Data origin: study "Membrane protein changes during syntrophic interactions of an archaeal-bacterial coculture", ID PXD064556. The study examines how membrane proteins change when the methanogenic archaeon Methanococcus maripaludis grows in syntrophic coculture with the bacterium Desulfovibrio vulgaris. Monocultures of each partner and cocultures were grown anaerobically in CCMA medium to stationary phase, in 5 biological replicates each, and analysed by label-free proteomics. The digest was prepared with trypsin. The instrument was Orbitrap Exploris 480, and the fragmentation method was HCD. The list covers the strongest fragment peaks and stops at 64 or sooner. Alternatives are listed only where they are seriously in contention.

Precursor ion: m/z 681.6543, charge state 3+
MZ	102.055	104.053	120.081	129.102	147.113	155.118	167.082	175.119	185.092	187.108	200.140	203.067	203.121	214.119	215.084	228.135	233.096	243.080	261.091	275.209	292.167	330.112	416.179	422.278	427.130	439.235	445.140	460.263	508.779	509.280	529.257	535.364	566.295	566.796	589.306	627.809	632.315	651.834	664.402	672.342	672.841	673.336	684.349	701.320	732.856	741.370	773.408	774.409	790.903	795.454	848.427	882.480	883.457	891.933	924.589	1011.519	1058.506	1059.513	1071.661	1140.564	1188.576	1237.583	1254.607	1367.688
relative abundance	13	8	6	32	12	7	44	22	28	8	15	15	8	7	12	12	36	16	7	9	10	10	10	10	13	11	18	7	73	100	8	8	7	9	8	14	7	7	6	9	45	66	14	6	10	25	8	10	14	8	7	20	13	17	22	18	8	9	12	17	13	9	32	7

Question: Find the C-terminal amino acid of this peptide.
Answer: Lysine, i.e. K.

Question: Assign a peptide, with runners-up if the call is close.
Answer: EMSDVNLNEESMELFKK
ID confidence: 99%

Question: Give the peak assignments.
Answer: {"147.113": "y1", "275.209": "y2", "422.278": "y3", "535.364": "y4", "664.402": "y5", "795.454": "y6", "882.480": "y7", "1011.519": "y8", "1140.564": "y9", "1254.607": "y10", "627.809": "y10^2", "1367.688": "y11", "684.349": "y11^2", "741.370": "y12^2", "790.903": "y13^2", "848.427": "y14^2", "891.933": "y15^2", "261.091": "b2", "129.102": "y1-18", "1237.583": "y10-17", "732.856": "y12-17^2", "243.080": "b2-18", "330.112": "b3-18", "445.140": "b4-18", "102.055": "a1", "233.096": "a2", "416.179": "SDVN internal", "104.053": "Imm-M", "120.081": "Imm-F"}

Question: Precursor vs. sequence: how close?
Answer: The error is +3.6 ppm, given a calculated m/z of 681.6518.

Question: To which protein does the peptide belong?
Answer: Glyceraldehyde-3-phosphate ferredoxin oxidoreductase (MMP0945, Q6LYP3, Methanococcus maripaludis), residues 531 to 547.